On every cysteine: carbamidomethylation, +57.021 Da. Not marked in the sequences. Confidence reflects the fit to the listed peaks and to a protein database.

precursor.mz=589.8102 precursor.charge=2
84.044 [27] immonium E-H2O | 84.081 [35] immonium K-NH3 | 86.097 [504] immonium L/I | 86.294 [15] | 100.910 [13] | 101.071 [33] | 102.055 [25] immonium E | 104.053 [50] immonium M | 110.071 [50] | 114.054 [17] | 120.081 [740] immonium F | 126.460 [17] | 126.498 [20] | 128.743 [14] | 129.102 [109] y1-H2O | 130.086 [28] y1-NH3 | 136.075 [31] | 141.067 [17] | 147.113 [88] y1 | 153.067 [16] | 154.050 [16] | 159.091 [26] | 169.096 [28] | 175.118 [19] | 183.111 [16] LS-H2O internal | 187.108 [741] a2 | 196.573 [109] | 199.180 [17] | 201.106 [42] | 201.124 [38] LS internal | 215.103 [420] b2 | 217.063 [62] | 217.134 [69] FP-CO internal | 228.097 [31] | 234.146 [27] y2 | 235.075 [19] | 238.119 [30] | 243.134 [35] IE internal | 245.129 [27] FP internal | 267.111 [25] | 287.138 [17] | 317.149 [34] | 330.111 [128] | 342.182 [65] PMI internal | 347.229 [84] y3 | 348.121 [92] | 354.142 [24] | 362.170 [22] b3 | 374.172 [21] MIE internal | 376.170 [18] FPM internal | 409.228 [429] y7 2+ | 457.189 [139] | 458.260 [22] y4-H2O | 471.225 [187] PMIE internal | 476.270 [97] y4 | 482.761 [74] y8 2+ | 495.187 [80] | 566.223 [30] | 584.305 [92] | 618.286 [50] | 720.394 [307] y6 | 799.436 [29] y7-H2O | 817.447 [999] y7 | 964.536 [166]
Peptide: DVFPMIELSK
Confidence in the match: 99%
Monoisotopic mass: 1177.6053 Da; Precursor mass error: +0.5 ppm; Backbone bonds with an ion: 7 of 9; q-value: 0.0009; Species: Sordaria macrospora; Observed mass: 1177.606 Da; Specificity: one end was not made by the enzyme

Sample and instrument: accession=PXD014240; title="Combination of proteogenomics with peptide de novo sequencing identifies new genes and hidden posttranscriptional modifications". Sampled organism(s): Sordaria macrospora. The sample: strain: R19027 (wild type); genotype: wild type; genome: PRJNA391581; material: mycelium; time: 7 days; medium: BMM liquid medium; method: trypsin digestion, pH 8. Digestion of the proteins employed trypsin.